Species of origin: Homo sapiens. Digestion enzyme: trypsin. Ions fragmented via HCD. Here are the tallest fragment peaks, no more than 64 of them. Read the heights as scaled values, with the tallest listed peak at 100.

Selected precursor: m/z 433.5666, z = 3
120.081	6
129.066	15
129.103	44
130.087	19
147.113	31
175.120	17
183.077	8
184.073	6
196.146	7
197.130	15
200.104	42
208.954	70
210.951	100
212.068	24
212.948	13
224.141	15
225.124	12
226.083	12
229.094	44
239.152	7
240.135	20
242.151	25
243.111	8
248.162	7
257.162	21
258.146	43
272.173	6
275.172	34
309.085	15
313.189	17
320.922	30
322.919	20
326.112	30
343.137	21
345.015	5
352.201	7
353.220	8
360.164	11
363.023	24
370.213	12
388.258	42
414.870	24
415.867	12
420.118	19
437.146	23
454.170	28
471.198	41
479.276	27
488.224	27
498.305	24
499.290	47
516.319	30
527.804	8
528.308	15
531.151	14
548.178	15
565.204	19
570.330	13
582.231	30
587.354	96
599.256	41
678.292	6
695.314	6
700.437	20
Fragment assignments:
  147.113 y1
  275.172 y2
  388.258 y3
  516.319 y4
  587.354 y5
  700.437 y6
  229.094 b2
  343.137 b3
  471.198 b4
  599.256 b5
  129.103 y1-H2O
  130.087 y1-NH3
  257.162 y2-H2O
  258.146 y2-NH3
  498.305 y4-H2O
  499.290 y4-NH3
  570.330 y5-NH3
  212.068 b2-NH3
  326.112 b3-NH3
  454.170 b4-NH3
  582.231 b5-NH3
  695.314 b6-NH3
  200.104 internal-AQ
  242.151 internal-QL
  243.111 internal-NQ
  313.189 internal-QLA
  370.213 internal-QQL
Peptide call: NNNQQLAQLQK
How sure: confident, 99%
Modified residues: none | Elemental formula: C53H91N19O19 | Calculated monoisotopic mass: 1297.6739 Da | Error: +3.2 ppm | Bond coverage: 9 of 10 | From protein: Nck-associated protein 1 (NCKAP1, Q9Y2A7) | Position in protein: 71-81 | Organism: Homo sapiens | Residues the ladder does not order: none